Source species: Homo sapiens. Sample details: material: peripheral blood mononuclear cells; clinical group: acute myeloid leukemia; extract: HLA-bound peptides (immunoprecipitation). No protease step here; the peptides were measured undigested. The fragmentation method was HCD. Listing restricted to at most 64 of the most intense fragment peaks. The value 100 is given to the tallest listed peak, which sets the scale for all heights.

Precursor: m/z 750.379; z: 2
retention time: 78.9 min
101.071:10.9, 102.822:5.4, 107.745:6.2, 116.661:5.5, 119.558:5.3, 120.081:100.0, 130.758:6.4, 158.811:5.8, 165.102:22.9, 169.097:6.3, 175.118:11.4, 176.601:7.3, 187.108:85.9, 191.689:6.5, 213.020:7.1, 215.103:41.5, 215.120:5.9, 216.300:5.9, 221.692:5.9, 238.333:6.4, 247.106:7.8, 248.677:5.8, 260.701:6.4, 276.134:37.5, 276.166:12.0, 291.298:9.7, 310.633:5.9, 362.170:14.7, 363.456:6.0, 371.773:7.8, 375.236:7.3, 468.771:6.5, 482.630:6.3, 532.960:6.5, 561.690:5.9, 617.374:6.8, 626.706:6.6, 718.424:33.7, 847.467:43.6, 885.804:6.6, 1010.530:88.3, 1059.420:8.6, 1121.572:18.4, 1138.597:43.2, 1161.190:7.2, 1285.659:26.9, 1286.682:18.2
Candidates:
- DVFQYETNKVTR: almost certain
PTMs: none | Chemical formula: C66H102N18O22 | Intensity explained: 72% | Bonds covered: 9 of 11 | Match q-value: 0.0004 | Protein match: P2X purinoceptor 7 (P2RX7, Q99572) | Location: 9-20 | Observed mass: 1498.743 Da | Order taken from the database: D1-V2, N8-K9
Assignments:
101.071:10.9 <immonium Q>, 102.822:5.4 <none>, 107.745:6.2 <none>, 116.661:5.5 <none>, 119.558:5.3 <none>, 120.081:100.0 <immonium F>, 130.758:6.4 <none>, 158.811:5.8 <none>, 165.102:22.9 <none>, 169.097:6.3 <none>, 175.118:11.4 <y(1)>, 176.601:7.3 <none>, 187.108:85.9 <a(2)>, 191.689:6.5 <none>, 213.020:7.1 <none>, 215.103:41.5 <b(2)>, 215.120:5.9 <none>, 216.300:5.9 <none>, 221.692:5.9 <none>, 238.333:6.4 <none>, 247.106:7.8 <none>, 248.677:5.8 <none>, 260.701:6.4 <none>, 276.134:37.5 <int. FQ>, 276.166:12.0 <y(2)>, 291.298:9.7 <none>, 310.633:5.9 <none>, 362.170:14.7 <b(3)>, 363.456:6.0 <none>, 371.773:7.8 <none>, 375.236:7.3 <y(3)>, 468.771:6.5 <none>, 482.630:6.3 <none>, 532.960:6.5 <none>, 561.690:5.9 <none>, 617.374:6.8 <y(5)>, 626.706:6.6 <none>, 718.424:33.7 <y(6)>, 847.467:43.6 <y(7)>, 885.804:6.6 <none>, 1010.530:88.3 <y(8)>, 1059.420:8.6 <none>, 1121.572:18.4 <y(9)-NH3>, 1138.597:43.2 <y(9)>, 1161.190:7.2 <none>, 1285.659:26.9 <y(10)>, 1286.682:18.2 <none>